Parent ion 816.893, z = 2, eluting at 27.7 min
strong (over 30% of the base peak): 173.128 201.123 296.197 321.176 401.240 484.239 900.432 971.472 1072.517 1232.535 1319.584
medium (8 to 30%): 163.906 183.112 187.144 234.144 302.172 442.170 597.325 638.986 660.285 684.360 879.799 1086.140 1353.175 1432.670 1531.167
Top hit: VTISC(+57.02)TASESLYSSK [very high, 99%]
Formula: C68H113N17O27S
Theoretical neutral mass: 1631.7713 Da
Explained intensity: 88%
Bonds covered: 11 of 14
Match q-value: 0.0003
Matched peaks: 234.144 [y2], 321.176 [y3], 484.239 [y4], 597.325 [y5], 684.360 [y6], 900.432 [y8], 971.472 [y9], 1072.517 [y10], 1232.535 [y11], 1319.584 [y12], 660.285 [y12(2+)], 1432.670 [y13], 201.123 [b2], 401.240 [b4], 183.112 [b2-H2O], 296.197 [b3-H2O], 173.128 [a2], 302.172 [TIS internal]

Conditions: Sample origin: Homo sapiens. Conditions of this sample: material: nucleus pulposus cells; treatment: control IgG pull-down; extract: co-immunoprecipitate, SDS-PAGE in-gel digest. Protease used: trypsin. The instrument in this experiment was Q Exactive; ions were fragmented by HCD.